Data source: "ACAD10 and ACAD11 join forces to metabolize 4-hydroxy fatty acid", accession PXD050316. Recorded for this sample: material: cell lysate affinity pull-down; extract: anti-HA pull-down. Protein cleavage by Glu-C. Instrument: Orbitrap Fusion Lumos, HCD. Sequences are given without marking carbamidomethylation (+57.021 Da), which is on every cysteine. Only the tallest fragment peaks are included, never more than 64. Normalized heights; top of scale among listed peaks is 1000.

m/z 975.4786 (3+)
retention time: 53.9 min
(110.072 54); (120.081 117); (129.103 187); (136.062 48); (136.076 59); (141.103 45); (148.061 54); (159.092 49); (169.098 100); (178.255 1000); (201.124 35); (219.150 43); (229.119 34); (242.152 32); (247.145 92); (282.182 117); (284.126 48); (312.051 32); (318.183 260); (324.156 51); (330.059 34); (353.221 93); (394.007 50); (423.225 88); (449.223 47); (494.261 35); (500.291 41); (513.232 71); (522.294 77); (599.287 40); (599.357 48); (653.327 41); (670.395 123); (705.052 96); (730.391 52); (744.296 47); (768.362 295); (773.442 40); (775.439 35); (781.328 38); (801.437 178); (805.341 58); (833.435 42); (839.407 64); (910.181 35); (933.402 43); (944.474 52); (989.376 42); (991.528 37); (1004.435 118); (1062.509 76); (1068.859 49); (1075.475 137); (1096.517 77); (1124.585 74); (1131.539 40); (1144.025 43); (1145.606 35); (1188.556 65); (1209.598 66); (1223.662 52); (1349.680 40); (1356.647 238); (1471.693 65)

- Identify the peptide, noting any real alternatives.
  FVAMPALAPPEVVMDPALAAQYEHDLE
Reliability: very strong

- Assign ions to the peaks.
  110.072 → immonium H
120.081 → immonium F
136.076 → immonium Y
148.061 → y1+
219.150 → a2+
247.145 → b2+
282.182 → PAL internal
284.126 → DPA internal
318.183 → b3+
324.156 → PPE internal
353.221 → PALA internal
423.225 → PPEV internal
449.223 → b4+
513.232 → y4+
522.294 → PPEVV internal
730.391 → b7+
773.442 → a8+
801.437 → b8+
805.341 → y6+
933.402 → y7+
1004.435 → y8+
1062.509 → y19++
1075.475 → y9+
1124.585 → b11+
1188.556 → y10+
1223.662 → b12+
1356.647 → y12+

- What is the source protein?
  GTP-binding nuclear protein Ran (RAN, P62826), residues 176 to 202.

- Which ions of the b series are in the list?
  b2, b3, b4, b7, b8, b11 and b12.

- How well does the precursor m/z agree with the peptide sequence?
  Error +0.1 ppm vs. calculated m/z 975.4785.

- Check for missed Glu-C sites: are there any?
  2 missed: after E11 and E23.